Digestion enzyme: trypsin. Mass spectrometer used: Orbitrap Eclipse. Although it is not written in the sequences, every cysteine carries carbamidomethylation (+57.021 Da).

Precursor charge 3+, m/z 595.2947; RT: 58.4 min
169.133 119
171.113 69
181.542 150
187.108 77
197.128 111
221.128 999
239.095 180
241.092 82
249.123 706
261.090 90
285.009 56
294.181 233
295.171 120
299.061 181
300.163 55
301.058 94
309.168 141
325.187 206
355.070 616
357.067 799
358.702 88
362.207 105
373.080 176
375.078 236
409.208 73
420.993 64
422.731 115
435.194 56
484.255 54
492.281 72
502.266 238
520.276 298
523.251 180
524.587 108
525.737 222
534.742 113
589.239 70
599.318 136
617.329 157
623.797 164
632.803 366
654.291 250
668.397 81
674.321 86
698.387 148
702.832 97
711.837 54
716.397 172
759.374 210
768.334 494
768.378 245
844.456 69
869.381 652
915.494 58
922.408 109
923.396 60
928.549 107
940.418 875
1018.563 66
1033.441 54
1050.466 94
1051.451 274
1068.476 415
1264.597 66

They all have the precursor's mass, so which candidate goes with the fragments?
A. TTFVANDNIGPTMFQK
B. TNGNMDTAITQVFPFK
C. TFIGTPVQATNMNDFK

Choose C, TFIGTPVQATNMNDFK. Matches (b and y ions) = 3 for A, 1 for B and 21 for C.

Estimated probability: 0.99
Matched peaks: 294.181 y2; 409.208 y3; 523.251 y4; 654.291 y5; 768.334 y6; 869.381 y7; 435.194 y7++; 940.418 y8; 1068.476 y9; 534.742 y9++; 1264.597 y11; 632.803 y11++; 711.837 y13++; 768.378 y14++; 249.123 b2; 362.207 b3; 520.276 b5; 617.329 b6; 716.397 b7; 844.456 b8; 915.494 b9; 922.408 y8-H2O; 923.396 y8-NH3; 1050.466 y9-H2O; 1051.451 y9-NH3; 525.737 y9-H2O++; 623.797 y11-H2O++; 674.321 y12-H2O++; 702.832 y13-H2O++; 759.374 y14-H2O++; 502.266 b5-H2O; 599.318 b6-H2O; 698.387 b7-H2O; 221.128 a2; 492.281 a5; 169.133 PV-CO internal; 171.113 IG internal; 197.128 PV internal; 325.187 PVQ internal